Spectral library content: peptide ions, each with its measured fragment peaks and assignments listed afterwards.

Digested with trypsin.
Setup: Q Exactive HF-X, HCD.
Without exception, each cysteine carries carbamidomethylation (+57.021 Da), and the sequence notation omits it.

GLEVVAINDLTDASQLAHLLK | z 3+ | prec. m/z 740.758
102.057 | 15 imm E
120.083 | 11
129.104 | 9 y1-H2O
133.088 | 40
136.078 | 9
143.120 | 91 a2
147.115 | 15 y1
157.136 | 14
169.135 | 7
171.115 | 99 b2
171.152 | 7
177.114 | 15
183.115 | 10
197.131 | 7
201.126 | 28 int. EV-CO
228.137 | 11 int. IN
229.121 | 20 int. EV
230.081 | 11 int. ND
247.133 | 14
260.200 | 17 y2
270.184 | 9 int. VVA
300.160 | 100 b3
300.927 | 40
300.968 | 9
310.181 | 8
343.167 | 20 int. IND
371.235 | 13 a4
373.286 | 15 y3
381.217 | 8 b4-H2O
399.230 | 41 b4
414.204 | 16 int. AIND
419.590 | 9
498.298 | 10 b5
510.347 | 17 y4
513.274 | 13
544.304 | 12
581.382 | 16 y5
600.847 | 12
610.327 | 17
694.464 | 7 y6
760.915 | 9 y14-H2O^2+
769.923 | 25 y14^2+
775.417 | 7
819.478 | 9
822.537 | 7 y7
826.471 | 21 y15^2+
826.965 | 24 y15^2+ 13C
861.987 | 51 y16^2+
894.498 | 7
903.008 | 8 y17-NH3^2+
909.564 | 19 y8
911.515 | 31 y17^2+
912.495 | 11
933.521 | 15
961.052 | 12 y18^2+
980.599 | 13 y9
1023.517 | 8
1095.628 | 27 y10
1196.680 | 38 y11
1198.663 | 7
1200.689 | 7
1219.645 | 8
1309.756 | 9 y12
1538.835 | 7 y14
Reliability: 0.99

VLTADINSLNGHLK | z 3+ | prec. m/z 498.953
101.073 | 4
110.073 | 4 imm H
111.046 | 11
120.083 | 6
125.062 | 4
129.104 | 9 y1-H2O
130.088 | 5 y1-NH3
131.072 | 3
133.088 | 29
136.078 | 6
145.099 | 22 int. TA-CO
147.115 | 9 y1
155.072 | 15
173.083 | 4
173.096 | 17 int. TA
175.100 | 4
175.121 | 5
177.115 | 8
185.168 | 100 a2
187.147 | 4 int. LT-CO
195.125 | 9
197.132 | 4 int. LT-H2O
199.098 | 3
201.126 | 20 int. SL
213.163 | 32 b2
215.143 | 6 int. LT
228.138 | 3 int. IN
229.122 | 6 int. DI
260.201 | 7 y2
270.112 | 3 int. TAD-H2O
287.153 | 7
288.123 | 45 int. TAD
305.163 | 4
309.135 | 6 int. NGH
373.214 | 8
397.261 | 4 y3
401.209 | 7 int. LTAD
419.247 | 7
422.222 | 4 int. LNGH
454.284 | 11 y4
455.260 | 3
482.269 | 6 b5-H2O
551.303 | 4 y5-NH3
555.805 | 5 y10^2+
568.328 | 28 y5
582.315 | 7 y11-H2O^2+
591.326 | 5 y11^2+
595.353 | 4 b6-H2O
633.342 | 4 y12-NH3^2+
641.849 | 7 y12^2+
681.415 | 14 y6
722.372 | 15
757.432 | 4
768.446 | 24 y7
770.409 | 4
786.371 | 26
864.486 | 3 y8-H2O
865.470 | 9 y8-NH3
870.515 | 3
882.491 | 35 y8
899.456 | 5
995.573 | 8 y9
1110.604 | 12 y10
1181.649 | 4 y11
Reliability: 0.99

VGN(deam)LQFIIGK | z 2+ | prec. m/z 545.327
101.073 | 6 imm Q
104.055 | 7
120.083 | 14 imm F
129.104 | 67 a2
130.088 | 15 y1-NH3
136.078 | 8
147.115 | 29 y1
157.099 | 46 b2
157.136 | 8
169.136 | 13
173.095 | 7
173.131 | 12
175.121 | 8
185.132 | 8
186.126 | 16 y2-H2O
187.111 | 6 y2-NH3
200.142 | 13
201.126 | 56 int. N(deam)L-CO
204.137 | 100 y2
215.144 | 7
217.140 | 13
229.121 | 25 int. N(deam)L
242.154 | 13 int. LQ
260.200 | 9
261.164 | 11 int. FI
271.144 | 11
272.128 | 87 b3
276.138 | 9 int. QF
286.144 | 12 int. GN(deam)L
300.919 | 7
317.224 | 72 y3
350.138 | 6
357.171 | 8
357.222 | 19
372.196 | 6
385.214 | 10 b4
389.224 | 29 int. LQF
414.203 | 8 int. GN(deam)LQ
430.308 | 30 y4
502.311 | 12 int. LQFI
504.252 | 14 int. N(deam)LQF
561.274 | 14
577.379 | 53 y5
609.335 | 9
617.338 | 8
639.820 | 8
646.362 | 17
657.340 | 6
660.346 | 7 b6
674.360 | 19
687.436 | 7
688.413 | 28 y6-NH3
696.356 | 11
705.439 | 46 y6
747.408 | 26
787.447 | 9
806.422 | 7
818.526 | 29 y7
844.482 | 11
860.496 | 14
933.554 | 28 y8
973.558 | 6 y9-NH3
989.594 | 8
990.576 | 89 y9
Reliability: 0.99

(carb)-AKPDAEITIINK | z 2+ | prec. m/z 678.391
110.073 | 4
115.089 | 8
120.083 | 10
129.104 | 100 y1-H2O
130.089 | 4 y1-NH3
136.078 | 12
143.084 | 9
145.099 | 8
147.115 | 11 y1
173.095 | 10
175.122 | 11
177.105 | 14
200.142 | 36
204.138 | 5
213.090 | 4
214.089 | 4
226.122 | 12 b2-NH3
243.149 | 6 b2
244.133 | 11 y2-NH3
248.143 | 11
261.160 | 13 y2
276.138 | 4
279.100 | 4
284.127 | 8 int. PDA
294.153 | 7
315.135 | 7
333.197 | 7
374.245 | 6 y3
413.172 | 4 int. PDAE
419.198 | 4
426.277 | 10
447.195 | 4
466.248 | 92
467.260 | 4
468.207 | 4
490.277 | 26
521.243 | 4
526.262 | 5 int. PDAEI
529.308 | 4
539.258 | 4
557.320 | 16 y10^2+
588.381 | 5 y5
589.348 | 8
599.400 | 6
609.296 | 4
618.295 | 4
621.368 | 9 y11^2+
627.306 | 4 int. PDAEIT
656.888 | 9
660.351 | 9
661.301 | 13
671.380 | 4
722.383 | 6
740.395 | 5
745.438 | 6
762.389 | 8
832.477 | 4
853.482 | 4
901.551 | 5 y8
1040.483 | 10
1059.527 | 4
1081.536 | 5
1111.521 | 17
1113.631 | 43 y10
Reliability: 0.85